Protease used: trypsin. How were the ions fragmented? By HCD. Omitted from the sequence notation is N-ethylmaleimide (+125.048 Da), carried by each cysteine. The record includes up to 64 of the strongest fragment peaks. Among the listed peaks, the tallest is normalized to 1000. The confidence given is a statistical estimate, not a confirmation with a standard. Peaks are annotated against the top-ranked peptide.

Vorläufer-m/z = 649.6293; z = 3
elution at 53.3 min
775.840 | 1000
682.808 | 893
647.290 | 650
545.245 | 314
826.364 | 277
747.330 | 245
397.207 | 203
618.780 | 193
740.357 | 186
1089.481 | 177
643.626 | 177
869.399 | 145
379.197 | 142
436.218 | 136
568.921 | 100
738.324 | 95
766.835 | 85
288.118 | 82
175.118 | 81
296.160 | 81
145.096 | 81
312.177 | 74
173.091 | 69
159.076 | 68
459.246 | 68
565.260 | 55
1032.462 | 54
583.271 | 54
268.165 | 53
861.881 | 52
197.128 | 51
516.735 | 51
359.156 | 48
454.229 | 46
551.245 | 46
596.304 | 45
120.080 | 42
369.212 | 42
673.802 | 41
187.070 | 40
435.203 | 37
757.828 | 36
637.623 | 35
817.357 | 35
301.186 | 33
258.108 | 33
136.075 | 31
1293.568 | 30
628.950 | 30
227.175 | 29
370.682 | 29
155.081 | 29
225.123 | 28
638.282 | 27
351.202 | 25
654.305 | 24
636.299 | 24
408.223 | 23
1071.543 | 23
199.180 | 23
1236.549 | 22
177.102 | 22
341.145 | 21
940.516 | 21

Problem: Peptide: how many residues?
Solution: It contains 18 residues.

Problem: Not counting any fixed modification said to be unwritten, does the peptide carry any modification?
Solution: Yes. Reportable: cyclisation to pyroglutamate on the N-terminus.

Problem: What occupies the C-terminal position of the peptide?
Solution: Arginine, written R.

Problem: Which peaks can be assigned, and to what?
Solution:
y14++: 775.840
y12++: 682.808
y11++: 647.290
y9++: 545.245
y15++: 826.364
y13++: 747.330
b4: 397.207
y10++: 618.780
y6: 740.357
y9: 1089.481
parent-H2O+++: 643.626
y7: 869.399
b4-H2O: 379.197
b5-H2O: 436.218
y13-H2O++: 738.324
y14-H2O++: 766.835
int TGE: 288.118
y1: 175.118
b3: 296.160
int AT-CO: 145.096
y2: 312.177
int AT: 173.091
int TG: 159.076
y3: 459.246
b6-H2O: 565.260
y8: 1032.462
b6: 583.271
a3: 268.165
y16++: 861.881
a2: 197.128
y8++: 516.735
int ATGE: 359.156
b5: 454.229
y15+++: 551.245
y4: 596.304
imm. F: 120.080
a4: 369.212
y12-H2O++: 673.802
int GE: 187.070
y7++: 435.203
y15-H2O++: 817.357
int GEA: 258.108
imm. Y: 136.075
y11: 1293.568
y6++: 370.682
int AT-H2O: 155.081
b2: 225.123
y11-H2O++: 638.282
b7: 654.305
b7-H2O: 636.299
y10: 1236.549

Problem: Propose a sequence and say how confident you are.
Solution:
#1 [Gln->pyro-Glu]-QLATGEAGFGYEGSHFHR: 99%